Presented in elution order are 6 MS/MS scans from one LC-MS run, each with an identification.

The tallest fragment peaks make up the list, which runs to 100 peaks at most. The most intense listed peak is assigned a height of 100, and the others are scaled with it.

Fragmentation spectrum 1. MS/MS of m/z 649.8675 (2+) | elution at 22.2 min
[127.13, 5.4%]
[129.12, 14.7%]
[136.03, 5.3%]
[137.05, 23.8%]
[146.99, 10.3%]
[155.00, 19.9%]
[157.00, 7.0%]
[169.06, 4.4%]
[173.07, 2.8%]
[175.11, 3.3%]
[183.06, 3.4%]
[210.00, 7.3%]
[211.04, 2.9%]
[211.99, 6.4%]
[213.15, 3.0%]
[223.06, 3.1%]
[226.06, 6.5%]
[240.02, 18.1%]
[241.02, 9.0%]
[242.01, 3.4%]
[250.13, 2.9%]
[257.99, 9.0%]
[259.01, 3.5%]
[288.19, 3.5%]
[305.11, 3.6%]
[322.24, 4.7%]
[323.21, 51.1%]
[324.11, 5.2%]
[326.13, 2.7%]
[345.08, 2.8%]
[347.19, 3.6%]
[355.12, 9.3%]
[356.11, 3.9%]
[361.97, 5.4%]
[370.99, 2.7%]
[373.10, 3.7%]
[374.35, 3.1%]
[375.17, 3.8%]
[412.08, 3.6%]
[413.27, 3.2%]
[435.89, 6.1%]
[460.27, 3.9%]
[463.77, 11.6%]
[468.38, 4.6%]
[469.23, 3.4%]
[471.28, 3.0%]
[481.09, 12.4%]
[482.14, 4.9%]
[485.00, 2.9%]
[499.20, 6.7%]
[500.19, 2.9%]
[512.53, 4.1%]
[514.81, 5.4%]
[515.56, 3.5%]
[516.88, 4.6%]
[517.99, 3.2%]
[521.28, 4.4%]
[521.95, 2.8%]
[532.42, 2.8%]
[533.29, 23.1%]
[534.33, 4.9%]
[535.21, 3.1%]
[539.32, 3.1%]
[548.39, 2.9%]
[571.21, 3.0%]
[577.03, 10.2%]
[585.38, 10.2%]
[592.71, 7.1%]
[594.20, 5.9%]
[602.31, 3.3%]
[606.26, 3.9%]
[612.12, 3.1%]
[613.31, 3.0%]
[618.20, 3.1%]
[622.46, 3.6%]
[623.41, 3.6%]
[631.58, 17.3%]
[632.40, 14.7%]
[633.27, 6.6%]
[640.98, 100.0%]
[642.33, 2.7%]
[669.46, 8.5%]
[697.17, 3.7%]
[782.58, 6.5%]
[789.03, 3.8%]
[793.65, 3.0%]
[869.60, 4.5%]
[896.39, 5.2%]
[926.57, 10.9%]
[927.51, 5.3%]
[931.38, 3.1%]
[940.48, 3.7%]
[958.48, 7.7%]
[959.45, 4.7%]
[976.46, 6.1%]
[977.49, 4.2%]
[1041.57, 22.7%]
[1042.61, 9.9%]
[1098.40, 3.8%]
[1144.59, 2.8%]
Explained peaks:
137.05	y1-H2O
155.00	y1
226.06	y2
240.02	b2-H2O
257.99	b2
323.21	y3
345.08	a3
355.12	b3-H2O
373.10	b3
412.08	b4-H2O
463.77	y9^2+
499.20	b5-H2O
533.29	y5
534.33	y5 iso1
585.38	y11^2+
612.12	b6-H2O
640.98	parent-H2O^2+
669.46	y6
782.58	y7
869.60	y8
926.57	y9
927.51	y9 iso1
958.48	b9-H2O
976.46	b9
977.49	b9 iso1
1041.57	y10
1042.61	y10 iso1
1144.59	b11
Assignment: EQDGSLK[Label:13C(6)15N(2)]PLPAK[Label:13C(6)15N(2)] (99%)
Formula: C44[13C]12H95N11[15N]4O19; Taxon: Saccharomyces cerevisiae

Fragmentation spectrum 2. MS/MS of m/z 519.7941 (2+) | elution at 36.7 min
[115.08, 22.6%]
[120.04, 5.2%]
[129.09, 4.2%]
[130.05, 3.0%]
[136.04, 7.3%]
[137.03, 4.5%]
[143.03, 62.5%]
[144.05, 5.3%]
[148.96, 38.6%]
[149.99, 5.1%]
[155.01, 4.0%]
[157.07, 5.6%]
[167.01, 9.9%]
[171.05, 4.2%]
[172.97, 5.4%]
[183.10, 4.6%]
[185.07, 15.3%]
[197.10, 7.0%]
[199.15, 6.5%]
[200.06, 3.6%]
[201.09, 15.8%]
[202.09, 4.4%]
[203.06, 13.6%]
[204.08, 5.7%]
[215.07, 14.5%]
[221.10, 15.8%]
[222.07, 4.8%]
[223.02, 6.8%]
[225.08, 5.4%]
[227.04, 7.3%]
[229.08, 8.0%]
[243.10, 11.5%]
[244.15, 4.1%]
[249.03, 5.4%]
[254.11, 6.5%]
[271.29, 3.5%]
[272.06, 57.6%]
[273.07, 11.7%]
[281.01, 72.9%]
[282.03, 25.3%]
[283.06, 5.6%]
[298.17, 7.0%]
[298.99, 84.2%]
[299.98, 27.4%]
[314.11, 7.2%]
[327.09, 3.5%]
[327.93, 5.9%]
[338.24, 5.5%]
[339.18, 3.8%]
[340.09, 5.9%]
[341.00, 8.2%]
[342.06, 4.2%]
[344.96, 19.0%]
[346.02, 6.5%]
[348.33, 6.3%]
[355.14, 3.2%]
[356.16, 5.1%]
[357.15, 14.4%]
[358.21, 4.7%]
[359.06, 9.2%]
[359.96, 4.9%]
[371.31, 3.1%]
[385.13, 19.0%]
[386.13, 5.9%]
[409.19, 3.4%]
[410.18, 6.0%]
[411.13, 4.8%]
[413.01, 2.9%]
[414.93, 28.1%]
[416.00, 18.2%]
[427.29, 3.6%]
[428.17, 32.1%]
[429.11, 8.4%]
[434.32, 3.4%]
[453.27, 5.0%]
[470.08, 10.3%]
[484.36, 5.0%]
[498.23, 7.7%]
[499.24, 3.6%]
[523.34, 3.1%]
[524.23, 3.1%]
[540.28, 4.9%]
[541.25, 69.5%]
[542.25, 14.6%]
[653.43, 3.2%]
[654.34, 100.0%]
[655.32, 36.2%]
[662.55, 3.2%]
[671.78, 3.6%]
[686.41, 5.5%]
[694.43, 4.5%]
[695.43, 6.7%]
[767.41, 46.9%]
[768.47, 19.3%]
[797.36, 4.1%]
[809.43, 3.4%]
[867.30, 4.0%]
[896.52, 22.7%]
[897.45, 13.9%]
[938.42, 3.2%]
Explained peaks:
115.08	a2
143.03	b2
167.01	y1-H2O
185.07	y1
254.11	b3-H2O
272.06	b3
298.99	y2
357.15	a4
385.13	b4
386.13	b4 iso1
410.18	y3-H2O
428.17	y3
429.11	y3 iso1
498.23	b5
541.25	y4
542.25	y4 iso1
654.34	y5
655.32	y5 iso1
767.41	y6
768.47	y6 iso1
896.52	y7
897.45	y7 iso1
Assignment: AAEILLENR[Label:13C(6)15N(4)] (99%)
Formula: C38[13C]6H77N9[15N]4O15; Taxon: Saccharomyces cerevisiae

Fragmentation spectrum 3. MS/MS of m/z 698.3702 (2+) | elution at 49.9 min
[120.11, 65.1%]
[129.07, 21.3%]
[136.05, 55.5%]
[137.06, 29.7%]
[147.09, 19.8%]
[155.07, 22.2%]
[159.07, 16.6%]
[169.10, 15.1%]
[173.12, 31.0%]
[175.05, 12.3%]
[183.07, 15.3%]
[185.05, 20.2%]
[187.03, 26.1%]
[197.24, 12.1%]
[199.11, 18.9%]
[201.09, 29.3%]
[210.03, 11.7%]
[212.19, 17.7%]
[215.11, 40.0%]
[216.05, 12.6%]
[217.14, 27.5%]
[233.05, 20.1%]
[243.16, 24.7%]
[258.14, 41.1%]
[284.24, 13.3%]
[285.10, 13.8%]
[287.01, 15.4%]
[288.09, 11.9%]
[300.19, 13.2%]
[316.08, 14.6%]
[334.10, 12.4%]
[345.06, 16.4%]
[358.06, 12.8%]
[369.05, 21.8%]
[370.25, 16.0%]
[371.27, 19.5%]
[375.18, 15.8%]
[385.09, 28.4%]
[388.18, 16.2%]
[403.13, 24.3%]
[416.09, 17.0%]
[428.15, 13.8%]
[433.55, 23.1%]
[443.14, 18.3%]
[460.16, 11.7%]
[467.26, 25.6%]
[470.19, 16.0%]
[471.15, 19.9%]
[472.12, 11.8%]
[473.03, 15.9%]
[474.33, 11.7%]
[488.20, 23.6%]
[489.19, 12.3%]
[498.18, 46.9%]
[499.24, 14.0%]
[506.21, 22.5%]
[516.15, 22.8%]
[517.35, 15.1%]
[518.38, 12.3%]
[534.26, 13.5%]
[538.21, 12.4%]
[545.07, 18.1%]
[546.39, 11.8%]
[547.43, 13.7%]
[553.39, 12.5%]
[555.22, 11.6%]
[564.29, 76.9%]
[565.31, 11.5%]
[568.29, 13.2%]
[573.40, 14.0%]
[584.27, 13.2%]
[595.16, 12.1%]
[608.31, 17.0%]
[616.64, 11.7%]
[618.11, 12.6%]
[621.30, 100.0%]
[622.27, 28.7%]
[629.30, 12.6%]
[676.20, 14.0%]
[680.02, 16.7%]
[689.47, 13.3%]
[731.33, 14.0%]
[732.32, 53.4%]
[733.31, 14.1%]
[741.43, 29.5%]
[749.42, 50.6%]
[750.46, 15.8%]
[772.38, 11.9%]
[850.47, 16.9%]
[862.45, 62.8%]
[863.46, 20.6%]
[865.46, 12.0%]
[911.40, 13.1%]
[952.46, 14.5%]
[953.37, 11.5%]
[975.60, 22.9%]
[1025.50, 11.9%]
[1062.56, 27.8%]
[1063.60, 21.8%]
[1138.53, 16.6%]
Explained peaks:
120.11	imm F
155.07	y1
159.07	a2
169.10	b2-H2O
187.03	b2
212.19	y2
316.08	b3-H2O
334.10	b3
375.18	y8^2+
403.13	b4-H2O
467.26	y5
506.21	a5
516.15	b5-H2O
534.26	b5
564.29	y6
565.31	y6 iso1
621.30	y7
622.27	y7 iso1
629.30	b6-H2O
689.47	parent-H2O^2+
731.33	y8-H2O
732.32	y8-NH3
733.31	y8-NH3 iso1
749.42	y8
750.46	y8 iso1
862.45	y9
863.46	y9 iso1
911.40	b9-H2O
975.60	y10
1062.56	y11
1063.60	y11 iso1
Assignment: EGFSLIQGPPGTGK[Label:13C(6)15N(2)] (99%)
Formula: C56[13C]6H98N14[15N]2O20; Taxon: Saccharomyces cerevisiae

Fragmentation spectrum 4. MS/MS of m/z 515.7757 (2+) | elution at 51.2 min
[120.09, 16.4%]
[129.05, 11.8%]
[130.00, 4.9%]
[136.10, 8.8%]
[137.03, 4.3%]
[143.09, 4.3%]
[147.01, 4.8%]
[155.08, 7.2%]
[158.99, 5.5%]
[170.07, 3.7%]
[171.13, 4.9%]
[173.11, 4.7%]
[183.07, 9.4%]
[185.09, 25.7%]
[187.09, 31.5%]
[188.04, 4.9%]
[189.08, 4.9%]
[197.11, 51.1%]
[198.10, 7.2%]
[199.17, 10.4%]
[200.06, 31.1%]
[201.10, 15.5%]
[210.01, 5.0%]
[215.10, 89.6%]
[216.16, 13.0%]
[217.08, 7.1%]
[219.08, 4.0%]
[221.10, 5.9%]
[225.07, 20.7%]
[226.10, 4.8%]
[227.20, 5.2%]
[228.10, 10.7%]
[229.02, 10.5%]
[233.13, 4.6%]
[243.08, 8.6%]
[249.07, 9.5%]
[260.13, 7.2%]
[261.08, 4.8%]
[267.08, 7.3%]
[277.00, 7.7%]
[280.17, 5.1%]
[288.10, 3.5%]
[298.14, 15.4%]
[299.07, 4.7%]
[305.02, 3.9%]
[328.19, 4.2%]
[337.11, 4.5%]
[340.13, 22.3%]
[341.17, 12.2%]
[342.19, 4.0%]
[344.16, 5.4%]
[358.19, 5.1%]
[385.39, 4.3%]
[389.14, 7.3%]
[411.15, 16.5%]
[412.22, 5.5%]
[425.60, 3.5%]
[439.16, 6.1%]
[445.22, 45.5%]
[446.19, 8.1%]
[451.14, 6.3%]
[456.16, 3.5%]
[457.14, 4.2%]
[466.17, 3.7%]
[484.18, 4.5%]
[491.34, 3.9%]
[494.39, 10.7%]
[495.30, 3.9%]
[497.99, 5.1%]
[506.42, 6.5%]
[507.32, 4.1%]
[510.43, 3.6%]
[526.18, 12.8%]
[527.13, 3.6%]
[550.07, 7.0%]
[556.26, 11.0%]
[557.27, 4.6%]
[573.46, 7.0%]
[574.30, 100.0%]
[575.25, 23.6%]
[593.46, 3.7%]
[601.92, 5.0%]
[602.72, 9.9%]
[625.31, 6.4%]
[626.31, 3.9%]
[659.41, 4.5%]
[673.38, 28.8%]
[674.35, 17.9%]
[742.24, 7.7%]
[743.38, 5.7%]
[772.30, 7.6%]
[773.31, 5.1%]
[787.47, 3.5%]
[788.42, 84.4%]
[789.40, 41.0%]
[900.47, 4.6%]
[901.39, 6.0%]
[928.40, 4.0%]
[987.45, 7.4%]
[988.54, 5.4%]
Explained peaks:
120.09	imm F
185.09	y1
215.10	a2
225.07	b2-H2O
243.08	b2
280.17	y2-H2O
298.14	y2
340.13	b3-H2O
358.19	b3
439.16	b4-H2O
445.22	y3
446.19	y3 iso1
457.14	b4
556.26	y4-H2O
574.30	y4
575.25	y4 iso1
673.38	y5
788.42	y6
789.40	y6 iso1
901.39	y7
Assignment: EIDVEFIR[Label:13C(6)15N(4)] (99%)
Formula: C40[13C]6H73N7[15N]4O15; Taxon: Saccharomyces cerevisiae

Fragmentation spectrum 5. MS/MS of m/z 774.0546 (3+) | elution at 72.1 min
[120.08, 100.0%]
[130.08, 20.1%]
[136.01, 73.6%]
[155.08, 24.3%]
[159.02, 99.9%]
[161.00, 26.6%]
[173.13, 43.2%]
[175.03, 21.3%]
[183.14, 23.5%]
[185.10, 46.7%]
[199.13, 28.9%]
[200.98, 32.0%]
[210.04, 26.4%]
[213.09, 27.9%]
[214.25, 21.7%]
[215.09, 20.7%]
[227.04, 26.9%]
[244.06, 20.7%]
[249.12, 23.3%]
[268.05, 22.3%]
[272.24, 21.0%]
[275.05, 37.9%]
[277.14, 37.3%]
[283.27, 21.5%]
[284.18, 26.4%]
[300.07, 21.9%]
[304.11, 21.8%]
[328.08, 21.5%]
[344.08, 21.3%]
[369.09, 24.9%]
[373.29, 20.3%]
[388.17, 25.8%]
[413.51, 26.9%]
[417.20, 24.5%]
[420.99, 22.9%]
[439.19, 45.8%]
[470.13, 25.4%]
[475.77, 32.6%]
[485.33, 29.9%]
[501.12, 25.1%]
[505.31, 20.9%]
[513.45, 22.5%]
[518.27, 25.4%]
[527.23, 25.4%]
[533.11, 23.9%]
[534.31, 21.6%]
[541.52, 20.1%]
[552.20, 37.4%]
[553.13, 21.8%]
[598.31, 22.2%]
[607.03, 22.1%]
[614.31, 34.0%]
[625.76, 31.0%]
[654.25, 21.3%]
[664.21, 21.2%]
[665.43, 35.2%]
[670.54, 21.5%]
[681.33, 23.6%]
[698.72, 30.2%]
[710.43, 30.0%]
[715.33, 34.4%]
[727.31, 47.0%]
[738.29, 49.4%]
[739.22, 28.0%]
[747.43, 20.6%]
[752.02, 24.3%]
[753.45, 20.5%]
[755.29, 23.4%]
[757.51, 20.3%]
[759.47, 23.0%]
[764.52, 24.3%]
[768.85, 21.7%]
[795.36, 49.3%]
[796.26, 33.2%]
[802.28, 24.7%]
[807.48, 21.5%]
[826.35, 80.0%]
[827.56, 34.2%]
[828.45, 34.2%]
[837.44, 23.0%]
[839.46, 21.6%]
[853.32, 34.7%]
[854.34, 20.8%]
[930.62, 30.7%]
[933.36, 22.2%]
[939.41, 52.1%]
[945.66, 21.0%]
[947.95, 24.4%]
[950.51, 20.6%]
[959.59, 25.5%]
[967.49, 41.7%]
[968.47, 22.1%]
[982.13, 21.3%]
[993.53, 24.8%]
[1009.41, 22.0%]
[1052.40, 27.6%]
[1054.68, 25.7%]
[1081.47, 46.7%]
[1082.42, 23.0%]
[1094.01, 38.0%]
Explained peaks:
136.01	imm Y
159.02	imm W
175.03	y1
275.05	b2
304.11	y2
388.17	b3
417.20	y3
518.27	y4
598.31	b5
681.33	y5
727.31	b6
738.29	y6
739.22	y6 iso1
747.43	y12^2+
826.35	b7
853.32	y7
854.34	y7 iso1
939.41	b8
967.49	y8
968.47	y8 iso1
1081.47	y9
1082.42	y9 iso1
Assignment: C[Carbamidomethyl]NIPLEVIIWNNN[Deamidated]GYTIER with an M+1 precursor (90%)
Formula: C103H159N27O32S; Taxon: Saccharomyces cerevisiae

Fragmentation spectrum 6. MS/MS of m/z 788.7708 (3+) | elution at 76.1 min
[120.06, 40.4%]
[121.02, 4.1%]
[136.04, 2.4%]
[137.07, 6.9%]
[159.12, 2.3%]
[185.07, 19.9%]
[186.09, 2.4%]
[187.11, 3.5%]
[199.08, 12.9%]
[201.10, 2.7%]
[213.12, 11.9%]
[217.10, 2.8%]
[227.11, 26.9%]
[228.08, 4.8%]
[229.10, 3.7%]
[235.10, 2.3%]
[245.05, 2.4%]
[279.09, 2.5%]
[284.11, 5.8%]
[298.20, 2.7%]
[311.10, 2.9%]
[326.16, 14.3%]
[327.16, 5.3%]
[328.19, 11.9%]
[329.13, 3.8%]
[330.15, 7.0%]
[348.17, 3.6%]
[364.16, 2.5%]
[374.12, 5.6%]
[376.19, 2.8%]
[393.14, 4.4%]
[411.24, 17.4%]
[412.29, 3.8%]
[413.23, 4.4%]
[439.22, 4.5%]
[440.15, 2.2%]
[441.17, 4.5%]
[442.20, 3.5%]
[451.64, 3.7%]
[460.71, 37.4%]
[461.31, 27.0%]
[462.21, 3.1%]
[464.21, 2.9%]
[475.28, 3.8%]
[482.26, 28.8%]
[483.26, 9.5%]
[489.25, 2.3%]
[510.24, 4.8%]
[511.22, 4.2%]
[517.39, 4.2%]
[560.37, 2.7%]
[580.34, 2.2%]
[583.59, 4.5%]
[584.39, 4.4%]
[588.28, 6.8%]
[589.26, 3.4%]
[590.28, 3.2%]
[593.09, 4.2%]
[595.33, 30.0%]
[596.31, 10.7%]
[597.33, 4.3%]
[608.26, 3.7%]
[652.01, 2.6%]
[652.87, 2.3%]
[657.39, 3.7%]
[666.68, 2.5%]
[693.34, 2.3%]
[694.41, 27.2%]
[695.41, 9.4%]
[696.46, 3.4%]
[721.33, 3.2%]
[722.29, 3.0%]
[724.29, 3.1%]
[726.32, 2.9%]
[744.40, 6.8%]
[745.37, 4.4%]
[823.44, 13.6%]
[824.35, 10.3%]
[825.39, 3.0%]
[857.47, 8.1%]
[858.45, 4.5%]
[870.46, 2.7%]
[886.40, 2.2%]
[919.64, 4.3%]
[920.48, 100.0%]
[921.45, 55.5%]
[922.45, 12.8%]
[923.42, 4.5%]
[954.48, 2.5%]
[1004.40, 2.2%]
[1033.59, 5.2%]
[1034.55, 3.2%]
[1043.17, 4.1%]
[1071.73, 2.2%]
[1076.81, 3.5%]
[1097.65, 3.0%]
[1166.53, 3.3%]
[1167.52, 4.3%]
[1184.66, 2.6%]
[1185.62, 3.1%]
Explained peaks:
120.06	imm F
185.07	y1
213.12	b2
328.19	b3
411.24	y3
441.17	b4
460.71	y8^2+
464.21	y4-H2O
482.26	y4
483.26	y4 iso1
588.28	b5
589.26	b5 iso1
595.33	y5
596.31	y5 iso1
694.41	y6
695.41	y6 iso1
823.44	y7
920.48	y8
921.45	y8 iso1
1033.59	y9
1034.55	y9 iso1
1097.65	b9
1184.66	b10
Assignment: VLDLFK[Label:13C(6)15N(2)]PFESFLPEVIAPER[Label:13C(6)15N(4)] (99%)
Formula: C101[13C]12H172N18[15N]6O30; Taxon: Saccharomyces cerevisiae

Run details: Sample: Saccharomyces cerevisiae. Experimental condition: material: chromatin fraction. The protease here was trypsin. Data were collected with HCD fragmentation on Orbitrap Fusion. Fragment tolerance: 0.5 m/z.